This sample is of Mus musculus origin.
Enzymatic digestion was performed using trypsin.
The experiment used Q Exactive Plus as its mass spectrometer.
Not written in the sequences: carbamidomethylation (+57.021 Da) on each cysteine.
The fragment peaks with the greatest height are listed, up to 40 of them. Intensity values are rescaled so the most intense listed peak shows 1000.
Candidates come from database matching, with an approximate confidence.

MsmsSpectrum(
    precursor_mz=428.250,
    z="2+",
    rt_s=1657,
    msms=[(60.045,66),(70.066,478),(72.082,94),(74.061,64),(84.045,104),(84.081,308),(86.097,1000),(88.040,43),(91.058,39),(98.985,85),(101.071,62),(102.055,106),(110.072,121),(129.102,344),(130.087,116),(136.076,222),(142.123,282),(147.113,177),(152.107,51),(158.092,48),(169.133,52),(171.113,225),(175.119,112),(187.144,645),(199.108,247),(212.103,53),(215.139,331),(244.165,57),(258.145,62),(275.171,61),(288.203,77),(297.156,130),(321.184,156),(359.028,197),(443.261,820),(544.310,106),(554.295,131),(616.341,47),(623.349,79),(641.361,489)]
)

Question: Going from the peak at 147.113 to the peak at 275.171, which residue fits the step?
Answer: The interval measures 128.058 and matches glutamine (Q), residue mass 128.059.

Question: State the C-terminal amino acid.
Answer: That is lysine (K).

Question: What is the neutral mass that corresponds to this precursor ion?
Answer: 854.485 Da, which is the difference m/z − 1.00728 multiplied by 2.

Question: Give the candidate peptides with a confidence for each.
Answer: ITPTPAQK
Match confidence: very high
Other possibilities: none in contention

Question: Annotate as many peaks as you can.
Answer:
immonium P 70.07
immonium T 74.06
immonium Q-NH3 84.05
immonium K-NH3 84.08
immonium L/I 86.10
immonium Q 101.07
y1-H2O 129.10
y1-NH3 130.09
y1 147.11
internal TP-CO 171.11
a2 187.14
internal TP 199.11
b2 215.14
y2-NH3 258.15
y2 275.17
internal PAQ 297.16
y6^2 321.18
y4 443.26
y5 544.31
y6-H2O 623.35
y6 641.36

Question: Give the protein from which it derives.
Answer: Protein phosphatase 1 regulatory subunit 12C (Ppp1r12c, Q3UMT1), residues 473 to 480.

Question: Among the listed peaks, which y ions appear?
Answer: y1, y2, y4, y5 and y6.

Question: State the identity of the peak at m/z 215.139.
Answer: m/z: 215.139 | Ion: b2 | Description: the first 2 residues (IT), charge 1+